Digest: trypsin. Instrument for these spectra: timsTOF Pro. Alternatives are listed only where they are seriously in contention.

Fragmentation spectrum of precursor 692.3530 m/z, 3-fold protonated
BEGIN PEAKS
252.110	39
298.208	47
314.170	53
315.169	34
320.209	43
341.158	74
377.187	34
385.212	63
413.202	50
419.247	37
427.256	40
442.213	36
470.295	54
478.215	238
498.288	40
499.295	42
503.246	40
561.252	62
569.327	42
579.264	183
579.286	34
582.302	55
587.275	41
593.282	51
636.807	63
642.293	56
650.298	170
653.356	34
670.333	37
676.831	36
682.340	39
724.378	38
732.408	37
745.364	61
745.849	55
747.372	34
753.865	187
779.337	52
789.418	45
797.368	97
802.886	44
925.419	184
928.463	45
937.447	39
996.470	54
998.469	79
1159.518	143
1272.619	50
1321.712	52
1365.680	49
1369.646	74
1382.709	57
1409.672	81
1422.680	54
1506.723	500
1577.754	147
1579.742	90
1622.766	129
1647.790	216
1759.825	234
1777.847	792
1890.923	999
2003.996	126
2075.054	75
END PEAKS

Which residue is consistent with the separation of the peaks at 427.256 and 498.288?
Between the peaks lies a gap of 71.032, matching alanine (A), for which the residue mass is 71.037.

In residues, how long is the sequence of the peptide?
The peptide has 19 residues.

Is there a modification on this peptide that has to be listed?
No reportable modification.

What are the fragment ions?
ion	m/z
y3 +NAH	341.158
y4 +H	478.215
y5 +T	579.264
y6 +A	650.298
y7 +F	797.368
y8 +Q	925.419
y9 +A	996.470
y10 +Y	1159.518
y11 +L	1272.619
y11++	636.807
y12 +H	1409.672
y13 +P	1506.723
y13++	753.865
y14 +A	1577.754
y16 +EA	1777.847
y16+++	593.282
y17 +I	1890.923
y18 +L	2003.996
b3 +ALI	298.208
b4 +E	427.256
b5 +A	498.288
b6 +A	569.327
y5-H2O	561.252
y13-NH3++	745.364
y16-H2O	1759.825
y17-NH3++	937.447
a5	470.295
precursor	2075.054
internal HN	252.110
internal IEA	314.170
internal PHLYA	582.302

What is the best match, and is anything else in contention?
{"ALIEAAPHLYAQFATHNAH": "99%"}